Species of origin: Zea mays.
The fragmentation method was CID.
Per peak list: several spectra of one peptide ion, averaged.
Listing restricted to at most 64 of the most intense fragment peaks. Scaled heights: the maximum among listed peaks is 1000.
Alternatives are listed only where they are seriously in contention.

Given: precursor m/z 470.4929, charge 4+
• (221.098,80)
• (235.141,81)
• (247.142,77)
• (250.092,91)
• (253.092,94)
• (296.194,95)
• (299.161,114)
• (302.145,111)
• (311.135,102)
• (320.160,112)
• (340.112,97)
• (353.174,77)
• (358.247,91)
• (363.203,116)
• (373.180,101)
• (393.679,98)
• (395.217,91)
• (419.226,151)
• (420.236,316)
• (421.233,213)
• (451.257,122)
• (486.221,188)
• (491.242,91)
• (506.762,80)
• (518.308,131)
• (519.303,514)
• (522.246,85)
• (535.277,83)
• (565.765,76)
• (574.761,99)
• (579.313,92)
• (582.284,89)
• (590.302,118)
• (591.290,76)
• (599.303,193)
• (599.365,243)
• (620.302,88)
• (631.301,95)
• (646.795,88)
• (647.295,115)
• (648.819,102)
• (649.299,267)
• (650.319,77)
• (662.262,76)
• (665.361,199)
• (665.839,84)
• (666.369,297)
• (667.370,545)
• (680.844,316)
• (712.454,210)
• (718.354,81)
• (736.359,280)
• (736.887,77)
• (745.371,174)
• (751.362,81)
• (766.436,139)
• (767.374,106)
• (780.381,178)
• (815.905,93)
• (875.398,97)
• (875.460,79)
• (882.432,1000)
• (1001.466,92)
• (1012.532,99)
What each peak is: 299.161 int(AQV), 302.145 b3-H2O, 320.160 b3, 373.180 b4-H2O, 486.221 y4, 565.765 y9-H2O++, 574.761 y9++, 582.284 y5-NH3, 599.303 y5, 631.301 y10++, 649.299 int(PWLHD), 680.844 y11++, 736.359 y12-NH3++, 767.374 y6-H2O, 780.381 y13++, 815.905 y14++, 882.432 y7, 1001.466 y8-H2O
Candidate: FTAAQVLEHPWLHDSK 99%
Share of listed intensity explained: 36%
Order not fixed by the main ion series: F1-T2, A4-Q5, E8-H9, P10-W11, H13-K16